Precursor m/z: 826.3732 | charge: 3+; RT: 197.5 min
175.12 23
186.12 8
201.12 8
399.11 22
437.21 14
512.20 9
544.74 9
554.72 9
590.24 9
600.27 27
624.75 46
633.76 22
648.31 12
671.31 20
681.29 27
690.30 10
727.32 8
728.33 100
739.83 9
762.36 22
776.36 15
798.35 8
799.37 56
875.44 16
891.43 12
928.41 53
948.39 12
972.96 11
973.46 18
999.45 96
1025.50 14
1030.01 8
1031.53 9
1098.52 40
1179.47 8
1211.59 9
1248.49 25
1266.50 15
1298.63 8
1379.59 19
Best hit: K[+57.0215]M[+15.9949]ETTQGDC[+57.0215]AALVAEAGAYFDR
Confidence: 50%
Also possible: [+57.0215]-KM[+15.9949]ETTQGDC[+57.0215]AALVAEAGAYFDR, probability 35%; something else, probability 15%
Same sequence; the site is what is uncertain.
Labelled peaks for the leading candidate: y1 175.12, y3 437.21, y4 600.27, b11-H2O²⁺ 624.75, b11²⁺ 633.76, y5 671.31, b12-H2O²⁺ 681.29, b12²⁺ 690.30, y6 728.33, b13²⁺ 739.83, y7 799.37, y8 928.41, y9 999.45, y10 1098.52, b11-H2O 1248.49, b11 1266.50, b12 1379.59

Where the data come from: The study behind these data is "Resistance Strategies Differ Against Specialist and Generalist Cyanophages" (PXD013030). Conditions of this sample: organism: Synechococcus; treatment: cyanophage infection. Digestion: trypsin. The fragmentation method was HCD, and the measurements were made on Q Exactive.